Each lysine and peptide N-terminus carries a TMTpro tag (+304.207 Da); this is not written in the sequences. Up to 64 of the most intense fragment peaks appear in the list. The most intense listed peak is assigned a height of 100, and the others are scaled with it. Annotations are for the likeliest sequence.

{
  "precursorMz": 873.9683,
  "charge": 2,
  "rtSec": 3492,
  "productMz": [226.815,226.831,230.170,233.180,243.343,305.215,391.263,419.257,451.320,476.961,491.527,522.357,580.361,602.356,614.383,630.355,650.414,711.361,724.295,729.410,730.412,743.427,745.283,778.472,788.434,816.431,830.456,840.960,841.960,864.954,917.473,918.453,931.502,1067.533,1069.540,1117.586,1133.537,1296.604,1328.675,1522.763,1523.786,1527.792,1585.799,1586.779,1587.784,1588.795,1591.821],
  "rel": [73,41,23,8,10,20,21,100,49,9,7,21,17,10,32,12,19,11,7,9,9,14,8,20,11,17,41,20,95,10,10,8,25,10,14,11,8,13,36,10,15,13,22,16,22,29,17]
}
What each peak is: {"y1": 451.32, "y2": 580.36, "y3": 743.43, "y4": 830.46, "y5": 931.50, "y6": 1117.59, "y8": 1328.68, "b1": 419.26, "b3": 630.36, "b4": 816.43, "b5": 917.47, "b8": 1296.60, "a1": 391.26, "a3": 602.36, "a4": 788.43, "parent-H2O^2": 864.95, "intact tag": 305.22}
Peptide call: NPNWTSYEK
Probability: 99%
Other candidates: -
PTMs: only the fixed ones
Chemical formula: C67[13C]14H121N15[15N]4O23
Mass error: -0.8 ppm
Explained intensity: 41%
Backbone bonds with an ion: 7 of 8
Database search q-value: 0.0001

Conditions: The proteins had been digested by trypsin. Instrument: Orbitrap Fusion Lumos.